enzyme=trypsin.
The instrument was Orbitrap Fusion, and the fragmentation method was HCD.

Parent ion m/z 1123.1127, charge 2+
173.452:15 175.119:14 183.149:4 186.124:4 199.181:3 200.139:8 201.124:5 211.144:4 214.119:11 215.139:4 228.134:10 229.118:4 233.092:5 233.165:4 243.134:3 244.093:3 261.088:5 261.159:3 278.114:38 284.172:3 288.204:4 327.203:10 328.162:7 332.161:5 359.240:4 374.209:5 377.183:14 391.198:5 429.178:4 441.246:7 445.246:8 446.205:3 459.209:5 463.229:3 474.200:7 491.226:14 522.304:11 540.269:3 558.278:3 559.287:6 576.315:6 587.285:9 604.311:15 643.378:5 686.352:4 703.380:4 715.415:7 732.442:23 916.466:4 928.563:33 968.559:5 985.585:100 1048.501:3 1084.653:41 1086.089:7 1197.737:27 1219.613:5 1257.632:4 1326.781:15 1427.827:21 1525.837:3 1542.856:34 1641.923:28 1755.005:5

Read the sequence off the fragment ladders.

Converting the precursor at m/z 1123.1127 (2+) to neutral mass gives 2244.211 Da.

Series: y; read from: C-terminus; start: water plus a proton (19.018):
y1 175.119: +156.101 = R
y2 288.204: +113.085 = L/I
y3 359.240: +71.036 = A
y4 522.304: +163.064 = Y
y6 732.442: +210.138 = possibly L/I + P (order not shown)
y8 928.563: +196.121 = possibly P + V (order not shown)
y9 985.585: +57.022 = G
y10 1084.653: +99.068 = V
y11 1197.737: +113.084 = L/I
y12 1326.781: +129.044 = E
y13 1427.827: +101.046 = T
y14 1542.856: +115.029 = D
y15 1641.923: +99.067 = V
y16 1755.005: +113.082 = L/I
From the last y ion to the whole peptide (MH+): 490.21 = a gap, not read here

b series, N-terminal end first, starting from the mass of a proton (1.007):
b2 278.114: +277.107 = possibly N + Y (order not shown)
b3 377.183: +99.069 = V
b4 491.226: +114.043 = N
b5 604.311: +113.085 = L/I
b6 703.380: +99.069 = V
b 1048.501: +345.121 = a gap, not read here

Sequence with mass gaps: <gap 277.107>VNLVDTELVG<gap 196.121><gap 210.138>YALR. L = Leu or Ile.

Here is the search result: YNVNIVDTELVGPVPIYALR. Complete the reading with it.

277.107 = YN (calculated 277.106)
196.121 = PV (calculated 196.121)
210.138 = PI (calculated 210.137)
Total: 2244.215 Da calculated, 2244.211 Da from the precursor.

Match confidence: 99%
Ions assigned: 175.119: y1; 183.149: int. PI-CO; 186.124: int. NV-CO; 200.139: int. NI-CO; 211.144: int. PI; 214.119: int. NV; 215.139: int. EL-CO; 228.134: int. NI; 243.134: int. EL; 261.088: b2-NH3; 278.114: b2; 288.204: y2; 327.203: int. VNI; 328.162: int. NVN; 359.240: y3; 374.209: int. PIY; 377.183: b3; 441.246: int. NVNI; 445.246: int. PIYA; 459.209: int. DTEL; 463.229: a4; 474.200: b4-NH3; 491.226: b4; 522.304: y4; 576.315: a5; 587.285: b5-NH3; 604.311: b5; 686.352: b6-NH3; 703.380: b6; 715.415: y6-NH3; 732.442: y6; 928.563: y8; 968.559: y9-NH3; 985.585: y9; 1048.501: b9; 1084.653: y10; 1197.737: y11; 1326.781: y12; 1427.827: y13; 1525.837: y14-NH3; 1542.856: y14; 1641.923: y15; 1755.005: y16